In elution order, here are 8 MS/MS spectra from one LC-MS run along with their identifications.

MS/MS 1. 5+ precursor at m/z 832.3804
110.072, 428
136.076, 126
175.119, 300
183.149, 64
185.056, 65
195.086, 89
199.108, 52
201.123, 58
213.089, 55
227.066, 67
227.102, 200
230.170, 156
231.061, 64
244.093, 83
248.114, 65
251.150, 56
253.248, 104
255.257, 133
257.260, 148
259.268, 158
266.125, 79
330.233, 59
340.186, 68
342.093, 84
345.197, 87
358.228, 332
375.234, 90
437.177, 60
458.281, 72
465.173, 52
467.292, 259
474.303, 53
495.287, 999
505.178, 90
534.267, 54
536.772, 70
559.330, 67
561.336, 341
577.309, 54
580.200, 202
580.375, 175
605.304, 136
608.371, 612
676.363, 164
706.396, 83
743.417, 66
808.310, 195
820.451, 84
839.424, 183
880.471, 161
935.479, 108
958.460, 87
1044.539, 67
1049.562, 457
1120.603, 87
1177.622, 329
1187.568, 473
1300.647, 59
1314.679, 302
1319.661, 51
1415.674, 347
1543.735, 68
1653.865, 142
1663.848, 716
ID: [TMT6plex]-QHIPDDHDLDQEDDEDDQDPEIHGAPIYDSVTVR (confident)
Modifications: a TMT 6/10/11-plex tag on the N-terminus
Calculated monoisotopic mass: 4156.8573 Da
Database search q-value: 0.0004
Protein: Low-temperature-induced 65 kDa protein (KIW84_012911, A0A9D5BIT4)
Peak assignments:
110.072, 428 = immonium H
136.076, 126 = immonium Y
175.119, 300 = y1
183.149, 64 = none
185.056, 65 = none
195.086, 89 = internal-HG
199.108, 52 = internal-PE-CO
201.123, 58 = internal-VT
213.089, 55 = internal-PD
227.066, 67 = none
227.102, 200 = internal-PE
230.170, 156 = whole tag
231.061, 64 = internal-DD
244.093, 83 = internal-DQ
248.114, 65 = none
251.150, 56 = internal-HI
253.248, 104 = none
255.257, 133 = none
257.260, 148 = none
259.268, 158 = none
266.125, 79 = internal-HGA
330.233, 59 = a1
340.186, 68 = internal-PEI
342.093, 84 = none
345.197, 87 = none
358.228, 332 = b1
375.234, 90 = y3
437.177, 60 = none
458.281, 72 = none
465.173, 52 = internal-PDDH
467.292, 259 = a2
474.303, 53 = y4
495.287, 999 = b2
505.178, 90 = none
534.267, 54 = internal-PEIHG
536.772, 70 = b7 2+
559.330, 67 = none
561.336, 341 = y5
577.309, 54 = none
580.200, 202 = internal-PDDHD
580.375, 175 = a3
605.304, 136 = internal-PEIHGA
608.371, 612 = b3
676.363, 164 = y6
706.396, 83 = none
743.417, 66 = none
808.310, 195 = none
820.451, 84 = b5
839.424, 183 = y7
880.471, 161 = none
935.479, 108 = b6
958.460, 87 = none
1044.539, 67 = none
1049.562, 457 = y9
1120.603, 87 = y10
1177.622, 329 = y11
1187.568, 473 = b8
1300.647, 59 = b9
1314.679, 302 = y12
1319.661, 51 = none
1415.674, 347 = b10
1543.735, 68 = b11
1653.865, 142 = y15
1663.848, 716 = none
Probably co-isolated: [TMT6plex]-DLTFPGSAQEVDR, 2+, precursor 832.43. Ions: b2 = 458.281, b3 = 559.330, b4 = 706.396, y9 = 958.460, y12 = 1319.661

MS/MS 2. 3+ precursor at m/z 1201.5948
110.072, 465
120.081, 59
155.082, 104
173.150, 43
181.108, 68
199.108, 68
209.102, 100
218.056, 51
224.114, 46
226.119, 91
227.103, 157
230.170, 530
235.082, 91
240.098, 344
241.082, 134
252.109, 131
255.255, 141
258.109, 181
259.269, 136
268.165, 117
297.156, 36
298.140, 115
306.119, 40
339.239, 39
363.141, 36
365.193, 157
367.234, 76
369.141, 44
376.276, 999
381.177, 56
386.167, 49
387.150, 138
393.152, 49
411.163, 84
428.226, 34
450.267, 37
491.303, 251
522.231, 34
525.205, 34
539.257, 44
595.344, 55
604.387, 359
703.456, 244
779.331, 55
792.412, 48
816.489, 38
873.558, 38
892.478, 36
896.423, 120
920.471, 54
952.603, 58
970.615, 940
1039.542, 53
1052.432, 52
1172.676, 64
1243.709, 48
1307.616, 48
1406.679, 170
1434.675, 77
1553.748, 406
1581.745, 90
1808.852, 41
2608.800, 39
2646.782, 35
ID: [Acetyl]-SQEQPQRPQANQFPEATENHASDPGLVLDK[TMT6plex] (fairly confident)
Modifications: acetylation on the N-terminus and a TMT 6/10/11-plex tag on K30
Calculated monoisotopic mass: 3601.7600 Da
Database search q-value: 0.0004
Protein: SMP domain-containing protein (KIW84_061671, A0A9D4W4V1)
Peak assignments:
110.072, 465 = immonium H
120.081, 59 = immonium F
155.082, 104 = internal-PG
173.150, 43 = none
181.108, 68 = internal-HA-CO
199.108, 68 = internal-PE-CO
209.102, 100 = internal-HA
218.056, 51 = none
224.114, 46 = internal-NH-CO
226.119, 91 = internal-QP
227.103, 157 = internal-PE
230.170, 530 = whole tag
235.082, 91 = none
240.098, 344 = b2-H2O
241.082, 134 = b2-NH3
252.109, 131 = internal-NH
255.255, 141 = none
258.109, 181 = b2
259.269, 136 = none
268.165, 117 = internal-PGL
297.156, 36 = internal-PQA
298.140, 115 = internal-PEA
306.119, 40 = none
339.239, 39 = none
363.141, 36 = none
365.193, 157 = none
367.234, 76 = internal-PGLV
369.141, 44 = b3-H2O
376.276, 999 = y1
381.177, 56 = none
386.167, 49 = internal-QEQ
387.150, 138 = b3
393.152, 49 = none
411.163, 84 = internal-HASD
428.226, 34 = none
450.267, 37 = none
491.303, 251 = y2
522.231, 34 = none
525.205, 34 = none
539.257, 44 = internal-PQANQ
595.344, 55 = internal-PGLVLD
604.387, 359 = y3
703.456, 244 = y4
779.331, 55 = none
792.412, 48 = none
816.489, 38 = none
873.558, 38 = y6
892.478, 36 = none
896.423, 120 = b7
920.471, 54 = none
952.603, 58 = y7-H2O
970.615, 940 = y7
1039.542, 53 = none
1052.432, 52 = none
1172.676, 64 = y9
1243.709, 48 = y10
1307.616, 48 = none
1406.679, 170 = a12
1434.675, 77 = b12
1553.748, 406 = a13
1581.745, 90 = b13
1808.852, 41 = none
2608.800, 39 = none
2646.782, 35 = none

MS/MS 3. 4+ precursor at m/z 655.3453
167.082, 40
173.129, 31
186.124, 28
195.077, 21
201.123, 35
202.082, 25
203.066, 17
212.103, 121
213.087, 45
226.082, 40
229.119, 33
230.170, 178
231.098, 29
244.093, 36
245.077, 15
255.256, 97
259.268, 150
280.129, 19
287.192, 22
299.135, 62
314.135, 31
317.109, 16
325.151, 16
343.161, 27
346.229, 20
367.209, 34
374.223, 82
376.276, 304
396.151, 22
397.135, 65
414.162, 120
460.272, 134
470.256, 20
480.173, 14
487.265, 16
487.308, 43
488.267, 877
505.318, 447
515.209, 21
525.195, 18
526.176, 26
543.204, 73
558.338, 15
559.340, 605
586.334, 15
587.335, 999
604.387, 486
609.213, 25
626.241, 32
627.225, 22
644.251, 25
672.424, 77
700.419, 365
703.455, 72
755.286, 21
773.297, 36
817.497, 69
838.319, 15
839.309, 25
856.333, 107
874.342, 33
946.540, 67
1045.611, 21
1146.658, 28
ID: [TMT6plex]-GSNVIPNSDETETVENVVEK[TMT6plex] (confident)
Modifications: a TMT 6/10/11-plex tag on the N-terminus and a TMT 6/10/11-plex tag on K20
Calculated monoisotopic mass: 2617.3489 Da
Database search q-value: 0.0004
Protein: Seed biotin-containing protein SBP65 (KIW84_057599, A0A9D4X1H4)
Peak assignments:
167.082, 40 = none
173.129, 31 = internal-TV-CO
186.124, 28 = none
195.077, 21 = none
201.123, 35 = internal-TV
202.082, 25 = internal-SN
203.066, 17 = internal-SD
212.103, 121 = internal-PN
213.087, 45 = internal-ET-H2O
226.082, 40 = internal-EN-H2O
229.119, 33 = internal-VE
230.170, 178 = whole tag
231.098, 29 = internal-ET
244.093, 36 = internal-EN
245.077, 15 = internal-DE
255.256, 97 = none
259.268, 150 = none
280.129, 19 = none
287.192, 22 = b1
299.135, 62 = internal-PNS
314.135, 31 = none
317.109, 16 = internal-NSD
325.151, 16 = internal-VEN-H2O
343.161, 27 = internal-VEN
346.229, 20 = a2
367.209, 34 = none
374.223, 82 = b2
376.276, 304 = y1
396.151, 22 = none
397.135, 65 = none
414.162, 120 = internal-PNSD
460.272, 134 = a3
470.256, 20 = b3-H2O
480.173, 14 = none
487.265, 16 = none
487.308, 43 = y2-H2O
488.267, 877 = b3
505.318, 447 = y2
515.209, 21 = none
525.195, 18 = none
526.176, 26 = none
543.204, 73 = internal-PNSDE
558.338, 15 = none
559.340, 605 = a4
586.334, 15 = none
587.335, 999 = b4
604.387, 486 = y3
609.213, 25 = none
626.241, 32 = none
627.225, 22 = none
644.251, 25 = internal-PNSDET
672.424, 77 = a5
700.419, 365 = b5
703.455, 72 = y4
755.286, 21 = none
773.297, 36 = none
817.497, 69 = y5
838.319, 15 = none
839.309, 25 = none
856.333, 107 = none
874.342, 33 = none
946.540, 67 = y6
1045.611, 21 = y7
1146.658, 28 = y8

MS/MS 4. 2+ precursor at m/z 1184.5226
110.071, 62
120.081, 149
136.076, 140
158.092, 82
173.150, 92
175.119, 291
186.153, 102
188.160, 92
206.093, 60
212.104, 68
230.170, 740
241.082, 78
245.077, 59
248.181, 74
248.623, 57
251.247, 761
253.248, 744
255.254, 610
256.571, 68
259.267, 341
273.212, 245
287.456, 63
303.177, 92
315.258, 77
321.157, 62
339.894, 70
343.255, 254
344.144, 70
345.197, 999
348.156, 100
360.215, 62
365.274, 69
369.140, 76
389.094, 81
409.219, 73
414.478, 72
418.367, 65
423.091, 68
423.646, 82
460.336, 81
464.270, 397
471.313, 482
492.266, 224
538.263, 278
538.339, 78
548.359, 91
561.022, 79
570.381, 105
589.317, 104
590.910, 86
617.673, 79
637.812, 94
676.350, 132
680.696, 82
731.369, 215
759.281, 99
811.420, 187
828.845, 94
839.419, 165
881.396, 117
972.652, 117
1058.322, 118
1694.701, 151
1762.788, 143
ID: [+229.1629]-DFPSYLEC[+45.9877]QEEVDEAYR (fairly confident)
Protein: Alpha-1,4 glucan phosphorylase (KIW84_011729, A0A9D5BFS4)
Peak assignments:
110.071, 62 = none
120.081, 149 = immonium F
136.076, 140 = immonium Y
158.092, 82 = y1-NH3
173.150, 92 = none
175.119, 291 = y1
186.153, 102 = none
188.160, 92 = none
206.093, 60 = none
212.104, 68 = none
230.170, 740 = whole tag
241.082, 78 = none
245.077, 59 = none
248.181, 74 = none
248.623, 57 = none
251.247, 761 = none
253.248, 744 = none
255.254, 610 = none
256.571, 68 = none
259.267, 341 = none
273.212, 245 = none
287.456, 63 = none
303.177, 92 = none
315.258, 77 = none
321.157, 62 = y2-NH3
339.894, 70 = none
343.255, 254 = none
344.144, 70 = internal-EVD
345.197, 999 = b1
348.156, 100 = internal-PSY
360.215, 62 = none
365.274, 69 = none
369.140, 76 = none
389.094, 81 = none
409.219, 73 = y3
414.478, 72 = none
418.367, 65 = none
423.091, 68 = none
423.646, 82 = none
460.336, 81 = none
464.270, 397 = a2
471.313, 482 = none
492.266, 224 = b2
538.263, 278 = y4
538.339, 78 = none
548.359, 91 = none
561.022, 79 = none
570.381, 105 = none
589.317, 104 = b3
590.910, 86 = none
617.673, 79 = none
637.812, 94 = none
676.350, 132 = b4
680.696, 82 = none
731.369, 215 = none
759.281, 99 = none
811.420, 187 = a5
828.845, 94 = none
839.419, 165 = b5
881.396, 117 = y7
972.652, 117 = none
1058.322, 118 = none
1694.701, 151 = none
1762.788, 143 = none

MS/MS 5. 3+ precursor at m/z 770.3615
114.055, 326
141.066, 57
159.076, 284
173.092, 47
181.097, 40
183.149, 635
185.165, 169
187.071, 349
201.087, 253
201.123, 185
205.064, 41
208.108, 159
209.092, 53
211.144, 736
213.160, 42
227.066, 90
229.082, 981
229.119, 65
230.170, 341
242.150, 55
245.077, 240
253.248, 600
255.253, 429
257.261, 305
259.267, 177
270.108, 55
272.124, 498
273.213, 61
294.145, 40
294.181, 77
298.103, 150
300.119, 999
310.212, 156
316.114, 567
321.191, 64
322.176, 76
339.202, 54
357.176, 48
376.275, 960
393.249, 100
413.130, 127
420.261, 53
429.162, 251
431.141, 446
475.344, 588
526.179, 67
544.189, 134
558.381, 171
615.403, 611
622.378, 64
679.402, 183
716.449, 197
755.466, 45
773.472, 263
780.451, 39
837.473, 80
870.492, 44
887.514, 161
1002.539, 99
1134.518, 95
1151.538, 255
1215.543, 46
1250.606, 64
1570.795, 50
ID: [+42.0106]-ADAEDIQPLVC[+45.9877]DNGTGM[+15.9949]VK[+229.1629] (fairly confident)
Peak assignments:
114.055, 326 = b1
141.066, 57 = none
159.076, 284 = none
173.092, 47 = none
181.097, 40 = none
183.149, 635 = none
185.165, 169 = none
187.071, 349 = none
201.087, 253 = a2
201.123, 185 = none
205.064, 41 = none
208.108, 159 = none
209.092, 53 = none
211.144, 736 = none
213.160, 42 = none
227.066, 90 = none
229.082, 981 = b2
229.119, 65 = none
230.170, 341 = whole tag
242.150, 55 = none
245.077, 240 = none
253.248, 600 = none
255.253, 429 = none
257.261, 305 = none
259.267, 177 = none
270.108, 55 = none
272.124, 498 = a3
273.213, 61 = none
294.145, 40 = none
294.181, 77 = none
298.103, 150 = internal-DAE-H2O
300.119, 999 = b3
310.212, 156 = internal-PLV
316.114, 567 = internal-DAE
321.191, 64 = none
322.176, 76 = none
339.202, 54 = internal-IQP
357.176, 48 = internal-DIQ
376.275, 960 = y1
393.249, 100 = none
413.130, 127 = none
420.261, 53 = none
429.162, 251 = b4
431.141, 446 = internal-DAED
475.344, 588 = y2
526.179, 67 = b5-H2O
544.189, 134 = b5
558.381, 171 = y3-CH4SO
615.403, 611 = y4-CH4SO
622.378, 64 = y3
679.402, 183 = y4
716.449, 197 = y5-CH4SO
755.466, 45 = none
773.472, 263 = y6-CH4SO
780.451, 39 = y5
837.473, 80 = y6
870.492, 44 = none
887.514, 161 = y7-CH4SO
1002.539, 99 = y8-CH4SO
1134.518, 95 = none
1151.538, 255 = y9-CH4SO
1215.543, 46 = y9
1250.606, 64 = y10-CH4SO
1570.795, 50 = none

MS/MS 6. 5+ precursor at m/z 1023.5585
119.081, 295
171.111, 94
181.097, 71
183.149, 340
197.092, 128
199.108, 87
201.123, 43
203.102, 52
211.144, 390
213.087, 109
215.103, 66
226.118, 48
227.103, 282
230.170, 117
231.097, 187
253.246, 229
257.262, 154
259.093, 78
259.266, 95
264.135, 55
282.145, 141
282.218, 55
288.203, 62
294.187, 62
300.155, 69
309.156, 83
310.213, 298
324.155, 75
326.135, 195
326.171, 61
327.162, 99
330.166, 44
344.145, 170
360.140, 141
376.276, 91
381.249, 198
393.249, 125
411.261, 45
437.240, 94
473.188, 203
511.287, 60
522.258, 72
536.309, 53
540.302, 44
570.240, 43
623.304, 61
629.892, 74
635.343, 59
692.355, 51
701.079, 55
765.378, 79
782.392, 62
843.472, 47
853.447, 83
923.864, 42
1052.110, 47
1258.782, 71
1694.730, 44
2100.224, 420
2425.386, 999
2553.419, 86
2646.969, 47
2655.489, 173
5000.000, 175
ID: [Acetyl]-ATEEPIVAVETVPEPIVTEPTTITEPEVPEK[TMT6plex]EEPK[TMT6plex]AEVEK[TMT6plex] (fairly confident)
Modifications: acetylation on the N-terminus, a TMT 6/10/11-plex tag on K31, a TMT 6/10/11-plex tag on K35 and a TMT 6/10/11-plex tag on K40
Calculated monoisotopic mass: 5112.7354 Da
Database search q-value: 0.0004
Protein: Histone H1 (P08283)
Peak assignments:
119.081, 295 = none
171.111, 94 = none
181.097, 71 = none
183.149, 340 = none
197.092, 128 = b2-H2O
199.108, 87 = none
201.123, 43 = none
203.102, 52 = none
211.144, 390 = none
213.087, 109 = none
215.103, 66 = b2
226.118, 48 = none
227.103, 282 = none
230.170, 117 = whole tag
231.097, 187 = none
253.246, 229 = none
257.262, 154 = none
259.093, 78 = none
259.266, 95 = none
264.135, 55 = none
282.145, 141 = internal-AVE-H2O
282.218, 55 = none
288.203, 62 = none
294.187, 62 = y3-NH3 2+
300.155, 69 = internal-AVE
309.156, 83 = none
310.213, 298 = internal-PIV
324.155, 75 = internal-PEP
326.135, 195 = b3-H2O
326.171, 61 = internal-VPE
327.162, 99 = none
330.166, 44 = internal-VET
344.145, 170 = b3
360.140, 141 = internal-TEE
376.276, 91 = y1
381.249, 198 = internal-PIVA
393.249, 125 = none
411.261, 45 = internal-PIVT
437.240, 94 = internal-PEPI
473.188, 203 = b4
511.287, 60 = none
522.258, 72 = none
536.309, 53 = internal-PEPIV
540.302, 44 = internal-PIVTE
570.240, 43 = b5
623.304, 61 = none
629.892, 74 = y7 2+
635.343, 59 = none
692.355, 51 = none
701.079, 55 = none
765.378, 79 = none
782.392, 62 = b7
843.472, 47 = none
853.447, 83 = none
923.864, 42 = none
1052.110, 47 = none
1258.782, 71 = y7
1694.730, 44 = none
2100.224, 420 = y12
2425.386, 999 = y15
2553.419, 86 = none
2646.969, 47 = none
2655.489, 173 = y17
5000.000, 175 = none

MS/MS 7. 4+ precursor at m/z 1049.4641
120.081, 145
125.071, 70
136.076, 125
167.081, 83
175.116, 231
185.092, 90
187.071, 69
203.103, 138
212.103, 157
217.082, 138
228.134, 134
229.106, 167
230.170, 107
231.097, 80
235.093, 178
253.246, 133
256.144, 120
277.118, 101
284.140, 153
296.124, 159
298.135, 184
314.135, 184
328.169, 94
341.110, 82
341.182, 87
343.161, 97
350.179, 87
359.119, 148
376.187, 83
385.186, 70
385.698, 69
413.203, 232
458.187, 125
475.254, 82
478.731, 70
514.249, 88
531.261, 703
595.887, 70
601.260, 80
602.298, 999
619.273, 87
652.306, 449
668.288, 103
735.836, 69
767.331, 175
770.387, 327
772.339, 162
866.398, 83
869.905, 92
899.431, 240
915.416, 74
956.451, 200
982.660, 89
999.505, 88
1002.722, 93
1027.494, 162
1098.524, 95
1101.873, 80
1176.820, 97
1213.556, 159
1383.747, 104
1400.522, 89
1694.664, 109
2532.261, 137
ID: [TMT6plex]-EGDAPAEGAADSNESEGTVTEVFEPSEVIAENDPWTTD (fairly confident)
Modifications: a TMT 6/10/11-plex tag on the N-terminus
Calculated monoisotopic mass: 4193.8400 Da
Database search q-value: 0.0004
Protein: Histidine kinase/HSP90-like ATPase domain-containing protein (KIW84_022757, A0A9D4YFN9)
Peak assignments:
120.081, 145 = immonium F
125.071, 70 = none
136.076, 125 = none
167.081, 83 = none
175.116, 231 = none
185.092, 90 = none
187.071, 69 = none
203.103, 138 = none
212.103, 157 = none
217.082, 138 = y2-H2O
228.134, 134 = none
229.106, 167 = none
230.170, 107 = whole tag
231.097, 80 = none
235.093, 178 = y2
253.246, 133 = none
256.144, 120 = none
277.118, 101 = none
284.140, 153 = none
296.124, 159 = internal-EPS-H2O
298.135, 184 = none
314.135, 184 = internal-EPS
328.169, 94 = none
341.110, 82 = internal-END-H2O
341.182, 87 = none
343.161, 97 = none
350.179, 87 = none
359.119, 148 = internal-END
376.187, 83 = internal-EVF
385.186, 70 = internal-PWT
385.698, 69 = none
413.203, 232 = internal-PSEV
458.187, 125 = none
475.254, 82 = none
478.731, 70 = none
514.249, 88 = none
531.261, 703 = b3
595.887, 70 = none
601.260, 80 = y5-H2O
602.298, 999 = b4
619.273, 87 = y5
652.306, 449 = none
668.288, 103 = none
735.836, 69 = none
767.331, 175 = none
770.387, 327 = b6
772.339, 162 = none
866.398, 83 = none
869.905, 92 = none
899.431, 240 = b7
915.416, 74 = none
956.451, 200 = b8
982.660, 89 = none
999.505, 88 = none
1002.722, 93 = none
1027.494, 162 = b9
1098.524, 95 = b10
1101.873, 80 = none
1176.820, 97 = none
1213.556, 159 = b11
1383.747, 104 = none
1400.522, 89 = none
1694.664, 109 = none
2532.261, 137 = none

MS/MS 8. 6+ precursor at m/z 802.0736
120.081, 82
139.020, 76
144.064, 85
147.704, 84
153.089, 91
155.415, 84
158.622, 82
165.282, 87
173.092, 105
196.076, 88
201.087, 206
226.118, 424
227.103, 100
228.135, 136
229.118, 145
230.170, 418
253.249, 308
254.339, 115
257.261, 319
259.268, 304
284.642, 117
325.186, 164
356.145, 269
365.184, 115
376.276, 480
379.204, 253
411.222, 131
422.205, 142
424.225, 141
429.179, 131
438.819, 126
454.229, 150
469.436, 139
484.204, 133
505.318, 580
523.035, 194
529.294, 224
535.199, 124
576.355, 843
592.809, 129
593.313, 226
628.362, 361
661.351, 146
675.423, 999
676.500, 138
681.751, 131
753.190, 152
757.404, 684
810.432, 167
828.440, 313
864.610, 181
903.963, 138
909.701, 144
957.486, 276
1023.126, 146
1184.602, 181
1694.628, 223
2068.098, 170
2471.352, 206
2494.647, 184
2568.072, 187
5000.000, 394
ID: [TMT6plex]-QGNVEAENLTVENPQVEETPMAEPEEQLAEEALNAVVAEK[TMT6plex] (fairly confident)
Modifications: a TMT 6/10/11-plex tag on the N-terminus and a TMT 6/10/11-plex tag on K40
Calculated monoisotopic mass: 4806.3799 Da
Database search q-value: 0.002
Protein: MBD domain-containing protein (KIW84_077030, A0A9D5A341)
Peak assignments:
120.081, 82 = none
139.020, 76 = none
144.064, 85 = none
147.704, 84 = none
153.089, 91 = none
155.415, 84 = none
158.622, 82 = none
165.282, 87 = none
173.092, 105 = none
196.076, 88 = none
201.087, 206 = none
226.118, 424 = none
227.103, 100 = none
228.135, 136 = none
229.118, 145 = none
230.170, 418 = whole tag
253.249, 308 = none
254.339, 115 = none
257.261, 319 = none
259.268, 304 = none
284.642, 117 = none
325.186, 164 = internal-PQV
356.145, 269 = internal-EPE
365.184, 115 = none
376.276, 480 = y1
379.204, 253 = none
411.222, 131 = none
422.205, 142 = none
424.225, 141 = none
429.179, 131 = internal-PMAE
438.819, 126 = none
454.229, 150 = internal-PQVE
469.436, 139 = none
484.204, 133 = internal-PEEQ
505.318, 580 = y2
523.035, 194 = none
529.294, 224 = b3
535.199, 124 = none
576.355, 843 = y3
592.809, 129 = none
593.313, 226 = none
628.362, 361 = b4
661.351, 146 = none
675.423, 999 = y4
676.500, 138 = none
681.751, 131 = none
753.190, 152 = none
757.404, 684 = b5
810.432, 167 = b6-H2O
828.440, 313 = b6
864.610, 181 = none
903.963, 138 = none
909.701, 144 = none
957.486, 276 = b7
1023.126, 146 = none
1184.602, 181 = b9
1694.628, 223 = none
2068.098, 170 = none
2471.352, 206 = none
2494.647, 184 = none
2568.072, 187 = none
5000.000, 394 = none

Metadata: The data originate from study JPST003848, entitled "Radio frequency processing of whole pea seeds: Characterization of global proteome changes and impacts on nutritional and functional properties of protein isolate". Organism(s): Lathyrus oleraceus subsp. oleraceus. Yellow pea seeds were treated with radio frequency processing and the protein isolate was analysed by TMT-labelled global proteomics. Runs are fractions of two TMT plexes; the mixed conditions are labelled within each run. Proteolysis was carried out with trypsin. The measurements were made on Q Exactive.